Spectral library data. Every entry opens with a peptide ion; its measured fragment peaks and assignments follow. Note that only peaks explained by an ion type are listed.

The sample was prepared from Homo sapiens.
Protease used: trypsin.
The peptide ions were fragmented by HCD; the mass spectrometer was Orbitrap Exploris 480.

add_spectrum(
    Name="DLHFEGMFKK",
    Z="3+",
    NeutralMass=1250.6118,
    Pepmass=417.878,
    ions=[(120.081,84,"immonium F"),(129.102,100,"y1-H2O"),(130.087,20,"y1-NH3"),(147.113,29,"y1"),(201.124,45,"a2"),(211.642,4,"y3^2+"),(275.207,13,"y2"),(341.841,5,"y8^3+"),(348.168,6,"b3-H2O"),(366.178,30,"b3"),(422.277,24,"y3"),(471.200,4,"internal-HFEG"),(512.259,10,"y8^2+"),(513.248,7,"b4"),(553.315,7,"y4"),(610.338,9,"y5"),(699.308,14,"b6"),(739.381,7,"y6"),(886.454,7,"y7")]
)
Reliability: high

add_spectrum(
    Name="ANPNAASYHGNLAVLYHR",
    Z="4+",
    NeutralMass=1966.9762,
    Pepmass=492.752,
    ions=[(136.076,100,"immonium Y"),(158.092,28,"a2"),(169.061,37,"b2-NH3"),(175.119,82,"y1"),(186.087,38,"b2"),(312.178,19,"y2"),(475.240,62,"y3"),(588.328,62,"y4"),(590.322,27,"y10^2+"),(682.329,88,"b14-NH3^2+"),(687.392,40,"y5"),(758.429,30,"y6"),(786.406,15,"y14^2+"),(1042.589,27,"y9")]
)
Reliability: high